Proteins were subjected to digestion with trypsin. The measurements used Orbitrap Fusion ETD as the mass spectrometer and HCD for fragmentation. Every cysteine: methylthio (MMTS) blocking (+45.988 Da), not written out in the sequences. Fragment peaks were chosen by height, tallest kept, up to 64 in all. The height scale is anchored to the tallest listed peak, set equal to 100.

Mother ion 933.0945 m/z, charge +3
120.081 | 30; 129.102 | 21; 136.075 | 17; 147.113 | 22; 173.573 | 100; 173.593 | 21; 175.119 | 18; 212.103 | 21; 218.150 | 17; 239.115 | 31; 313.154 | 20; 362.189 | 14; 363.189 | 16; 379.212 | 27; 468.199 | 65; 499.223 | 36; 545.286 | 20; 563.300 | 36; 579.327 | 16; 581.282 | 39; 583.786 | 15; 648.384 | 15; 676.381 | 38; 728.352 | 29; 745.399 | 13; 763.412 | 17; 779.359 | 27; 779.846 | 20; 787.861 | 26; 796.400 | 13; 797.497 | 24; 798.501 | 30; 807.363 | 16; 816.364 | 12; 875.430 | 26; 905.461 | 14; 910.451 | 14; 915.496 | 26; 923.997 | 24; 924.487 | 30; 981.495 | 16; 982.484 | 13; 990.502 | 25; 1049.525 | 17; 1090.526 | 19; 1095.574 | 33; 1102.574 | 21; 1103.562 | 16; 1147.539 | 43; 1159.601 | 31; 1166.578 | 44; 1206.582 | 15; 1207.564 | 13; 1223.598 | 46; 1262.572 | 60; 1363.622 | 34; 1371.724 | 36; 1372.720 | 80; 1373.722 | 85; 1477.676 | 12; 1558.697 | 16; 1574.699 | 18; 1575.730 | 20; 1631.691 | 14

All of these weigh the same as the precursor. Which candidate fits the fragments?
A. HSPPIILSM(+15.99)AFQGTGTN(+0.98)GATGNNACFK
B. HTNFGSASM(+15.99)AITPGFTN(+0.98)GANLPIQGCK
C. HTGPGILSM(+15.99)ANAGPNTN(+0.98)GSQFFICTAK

Answer: C
Matching b and y ions: 1 for A, 4 for B and 23 for C.

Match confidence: 98%
Peak labels: y4 = 468.199, y11 = 1262.572, b13 = 1223.598, b12 = 1166.578, y10 = 1147.539, y5 = 581.282, b7 = 676.381, b6 = 563.300, y12 = 1363.622, b13-CH4SO = 1159.601, b2 = 239.115, F immonium = 120.081, y6 = 728.352, y14-NH3^2 = 779.359, y7 = 875.430, y14^2 = 787.861, y1 = 147.113, y1-H2O = 129.102, internal-PN = 212.103, b12-CH4SO = 1102.574, b6-H2O = 545.286, internal-PNT = 313.154, y9 = 1090.526, y14 = 1574.699, y2 = 218.150, b8 = 763.412, b10 = 981.495, y15-H2O^2 = 807.363, b12^2 = 583.786, a7 = 648.384, b13-NH3 = 1206.582, b9 = 910.451, y15 = 1631.691, b8-H2O = 745.399, y15^2 = 816.364, y13 = 1477.676